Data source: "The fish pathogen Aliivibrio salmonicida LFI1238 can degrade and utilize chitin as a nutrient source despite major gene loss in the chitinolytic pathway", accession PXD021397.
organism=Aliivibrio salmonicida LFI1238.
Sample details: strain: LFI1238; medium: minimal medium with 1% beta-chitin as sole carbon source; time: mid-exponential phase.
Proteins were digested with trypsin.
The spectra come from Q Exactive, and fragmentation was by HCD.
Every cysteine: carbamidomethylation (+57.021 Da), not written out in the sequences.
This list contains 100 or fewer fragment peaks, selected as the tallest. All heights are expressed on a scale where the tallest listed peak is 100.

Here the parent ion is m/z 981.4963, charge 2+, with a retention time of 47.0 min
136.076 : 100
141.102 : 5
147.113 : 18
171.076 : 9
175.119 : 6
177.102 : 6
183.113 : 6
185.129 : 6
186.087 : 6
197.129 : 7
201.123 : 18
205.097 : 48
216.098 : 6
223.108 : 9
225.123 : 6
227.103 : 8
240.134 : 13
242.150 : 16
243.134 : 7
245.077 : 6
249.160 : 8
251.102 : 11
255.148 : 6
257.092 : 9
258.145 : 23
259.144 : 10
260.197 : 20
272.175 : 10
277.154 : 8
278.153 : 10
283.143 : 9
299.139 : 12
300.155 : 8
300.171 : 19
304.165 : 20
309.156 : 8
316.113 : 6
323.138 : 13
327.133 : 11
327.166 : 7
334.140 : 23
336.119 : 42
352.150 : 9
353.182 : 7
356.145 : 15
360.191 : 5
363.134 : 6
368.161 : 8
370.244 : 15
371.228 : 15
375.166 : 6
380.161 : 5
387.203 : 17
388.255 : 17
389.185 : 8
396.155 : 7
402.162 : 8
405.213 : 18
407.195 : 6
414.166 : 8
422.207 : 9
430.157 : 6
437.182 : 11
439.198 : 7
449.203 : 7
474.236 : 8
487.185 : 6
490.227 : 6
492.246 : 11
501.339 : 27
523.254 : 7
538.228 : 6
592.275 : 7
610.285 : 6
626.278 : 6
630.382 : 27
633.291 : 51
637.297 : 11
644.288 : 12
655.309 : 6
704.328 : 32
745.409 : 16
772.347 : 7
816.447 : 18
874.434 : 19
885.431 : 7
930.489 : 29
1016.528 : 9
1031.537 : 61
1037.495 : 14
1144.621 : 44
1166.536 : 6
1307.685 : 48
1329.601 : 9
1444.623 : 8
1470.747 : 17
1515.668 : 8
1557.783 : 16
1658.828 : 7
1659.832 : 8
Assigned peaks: 136.076 is imm Y, 1031.537 is y9, 205.097 is b2, 1307.685 is y11, 1144.621 is y10, 930.489 is y8, 501.339 is y4, 630.382 is y5, 258.145 is internal GVT, 334.140 is internal TSY-H2O, 304.165 is b3, 260.197 is y2, 201.123 is internal VT, 405.213 is b4, 816.447 is y7, 147.113 is y1, 1470.747 is y12, 387.203 is b4-H2O, 388.255 is y3, 745.409 is y6, 1557.783 is y13, 242.150 is internal LQ, 370.244 is y3-H2O, 371.228 is y3-NH3, 240.134 is internal GVT-H2O, 299.139 is internal YY-CO, 492.246 is b5, 251.102 is internal SY, 327.133 is internal YY, 637.297 is b6-H2O, 223.108 is internal SY-CO, 352.150 is internal TSY, 277.154 is internal YL, 249.160 is internal YL-CO, 402.162 is internal TNAD, 1444.623 is b13-NH3, 1659.832 is y14 isotope, 414.166 is internal SYY, 474.236 is b5-H2O, 396.155 is internal SYY-H2O, 243.134 is internal EL, 1658.828 is y14, 177.102 is a2, 245.077 is internal DE, 183.113 is internal VT-H2O, 430.157 is internal NADE, 225.123 is internal EL-H2O, 216.098 is internal TN, 316.113 is internal ADE, 186.087 is internal NA, 655.309 is b6
Call: FGVTSYYLTNADELQIK [0.99]
Mods: none
Elemental formula: C90H136N20O29
Calculated monoisotopic mass: 1960.9782 Da
Bonds covered: 15 of 16
Residues the ladder does not order: F1-G2